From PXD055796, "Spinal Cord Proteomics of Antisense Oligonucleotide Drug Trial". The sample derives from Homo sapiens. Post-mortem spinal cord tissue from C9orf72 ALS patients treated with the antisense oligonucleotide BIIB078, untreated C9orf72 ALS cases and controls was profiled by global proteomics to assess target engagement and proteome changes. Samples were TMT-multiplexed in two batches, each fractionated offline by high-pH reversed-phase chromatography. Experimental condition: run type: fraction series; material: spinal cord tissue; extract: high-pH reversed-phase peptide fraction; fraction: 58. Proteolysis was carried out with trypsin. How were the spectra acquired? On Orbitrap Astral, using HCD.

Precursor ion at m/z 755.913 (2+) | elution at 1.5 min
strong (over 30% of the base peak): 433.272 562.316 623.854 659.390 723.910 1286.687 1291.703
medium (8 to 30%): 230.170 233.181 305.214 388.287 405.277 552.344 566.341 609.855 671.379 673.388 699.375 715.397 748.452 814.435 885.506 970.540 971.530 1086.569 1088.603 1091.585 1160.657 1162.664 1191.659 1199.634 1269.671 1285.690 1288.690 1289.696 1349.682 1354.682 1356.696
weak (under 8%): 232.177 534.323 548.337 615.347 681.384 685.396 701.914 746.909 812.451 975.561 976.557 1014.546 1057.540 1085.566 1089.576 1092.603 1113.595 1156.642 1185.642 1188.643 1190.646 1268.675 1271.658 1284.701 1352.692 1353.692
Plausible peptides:
#1 [TMTpro]-QEHK[TMTpro]DVM[Oxidation] | 0.98
Molecular formula: C52[13C]14H109N13[15N]4O20S | Calculated mass: 1509.8107 Da | Intensity explained: 43% | Backbone bonds with an ion: 6 of 6 | Protein match: Glial fibrillary acidic protein (GFAP, P14136) | Residues: 426-432 | Organism: Homo sapiens
Peak labels: 305.214 cleaved tag | 405.277 a1+ | 433.272 b1+ | 534.323 a2+ | 562.316 b2+ | 566.341 b4++ | 615.347 b5-NH3++ | 623.854 b5++ | 671.379 a3+ | 673.388 b6++ | 685.396 int(HK[TMTpro]D) | 699.375 b3+ | 723.910 p-CH4SO++ | 746.909 p-H2O++ | 748.452 y4-CH4SO+ | 812.451 y4+ | 814.435 int(EHK[TMTpro]D) | 885.506 y5-CH4SO+ | 1014.546 y6-CH4SO+